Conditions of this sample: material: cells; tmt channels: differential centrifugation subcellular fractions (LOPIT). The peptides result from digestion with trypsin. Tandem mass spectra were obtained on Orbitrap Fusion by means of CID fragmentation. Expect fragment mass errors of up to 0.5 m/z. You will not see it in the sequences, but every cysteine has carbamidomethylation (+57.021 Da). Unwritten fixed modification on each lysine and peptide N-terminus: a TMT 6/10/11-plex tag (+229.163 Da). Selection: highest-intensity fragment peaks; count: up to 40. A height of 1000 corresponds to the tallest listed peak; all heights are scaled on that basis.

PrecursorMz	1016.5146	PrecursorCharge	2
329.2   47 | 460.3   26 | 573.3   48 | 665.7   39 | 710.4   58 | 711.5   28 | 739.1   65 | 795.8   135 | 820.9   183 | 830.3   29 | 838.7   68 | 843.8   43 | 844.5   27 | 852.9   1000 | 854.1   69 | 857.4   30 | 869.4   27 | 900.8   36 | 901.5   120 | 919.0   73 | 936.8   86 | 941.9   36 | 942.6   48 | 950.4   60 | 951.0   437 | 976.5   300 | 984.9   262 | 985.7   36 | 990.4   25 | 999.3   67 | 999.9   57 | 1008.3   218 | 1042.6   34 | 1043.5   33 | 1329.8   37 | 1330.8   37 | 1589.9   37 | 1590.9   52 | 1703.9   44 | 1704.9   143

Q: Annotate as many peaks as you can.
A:
y3 +PVN	329.2
y9	990.4
b2 +MV	460.3
b3 +L	573.3
b4 +H	710.4
b5 +F	857.4
b7 +GQ	1042.6
b10 +TGE	1329.8
b12 +M[Oxidation]L	1589.9
b12++	795.8
b13 +N	1703.9
b13++	852.9
b15++ +PV	951.0
p-NH3++	1008.3
b4 isotope	711.5
b10 isotope	1330.8

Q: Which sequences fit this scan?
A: MVLHFGQTGEM[Oxidation]LNPVN, probability 0.99